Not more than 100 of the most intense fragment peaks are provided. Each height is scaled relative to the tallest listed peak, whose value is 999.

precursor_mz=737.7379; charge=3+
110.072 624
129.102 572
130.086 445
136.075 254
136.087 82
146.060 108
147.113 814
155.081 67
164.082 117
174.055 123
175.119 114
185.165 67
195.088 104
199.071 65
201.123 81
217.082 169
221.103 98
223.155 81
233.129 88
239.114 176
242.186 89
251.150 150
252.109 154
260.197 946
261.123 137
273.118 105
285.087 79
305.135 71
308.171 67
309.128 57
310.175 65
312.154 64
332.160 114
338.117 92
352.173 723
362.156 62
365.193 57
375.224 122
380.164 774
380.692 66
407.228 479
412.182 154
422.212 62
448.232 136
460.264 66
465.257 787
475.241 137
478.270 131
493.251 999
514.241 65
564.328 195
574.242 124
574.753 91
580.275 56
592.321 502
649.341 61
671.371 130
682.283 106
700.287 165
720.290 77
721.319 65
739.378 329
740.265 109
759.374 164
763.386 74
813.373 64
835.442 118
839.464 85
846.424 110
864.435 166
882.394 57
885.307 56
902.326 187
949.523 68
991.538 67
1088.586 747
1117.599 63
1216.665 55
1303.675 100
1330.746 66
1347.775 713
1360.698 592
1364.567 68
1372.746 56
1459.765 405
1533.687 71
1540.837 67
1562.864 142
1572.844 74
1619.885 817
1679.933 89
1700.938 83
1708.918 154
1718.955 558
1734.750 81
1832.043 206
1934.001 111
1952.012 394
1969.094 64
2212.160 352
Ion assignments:
- y1 +K, 147.11
- y2 +I, 260.20
- y3 +D, 375.22
- y6 +PAQ, 671.37
- y8 +PA, 839.46
- y13, 1347.78
- y16 +GGT, 1562.86
- y17 +G, 1619.89
- y18 +V, 1718.96
- y19 +L, 1832.04
- y20 +H, 1969.09
- b5, 380.16
- b6 +L, 493.25
- b7 +V, 592.32
- b8 +G, 649.34
- b10 +GG, 763.39
- b11 +T, 864.44
- b16, 1372.75
- b18 +PA, 1540.84
- b20 +PA, 1708.92
- b22 +QD, 1952.01
- y1-18, 129.10
- y1-17, 130.09
- y2-18, 242.19
- y13-17, 1330.75
- y18-18, 1700.94
- b5-18, 362.16
- b6-18, 475.24
- b11-18, 846.42
- b22-18, 1934.00
- a5, 352.17
- a6, 465.26
- a7, 564.33
- PG internal, 155.08
- GH internal, 195.09
- HL-28 internal, 223.16
- HL internal, 251.15
- GGH internal, 252.11
- GGGT internal, 273.12
- GHL internal, 308.17
- GGGH internal, 309.13
- GGHL internal, 365.19
- PAQD internal, 412.18
- PAPAQD internal, 580.28
- imm. H, 110.07
Top hit: AGGGHLVGGGTPGVVRPAPAQDIK
Confidence: 99%
Monoisotopic mass: 2210.1920 Da
Error: -0.1 ppm
Matched intensity: 63%
Bonds covered: 13 of 23
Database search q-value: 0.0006
Neutral mass: 2210.192 Da

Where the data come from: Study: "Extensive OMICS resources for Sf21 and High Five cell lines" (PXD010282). Species listed for the study: Spodoptera frugiperda and Trichoplusia ni. Peptides were generated by digestion with trypsin. Charge deconvolution was applied to those fragments whose charge was readable.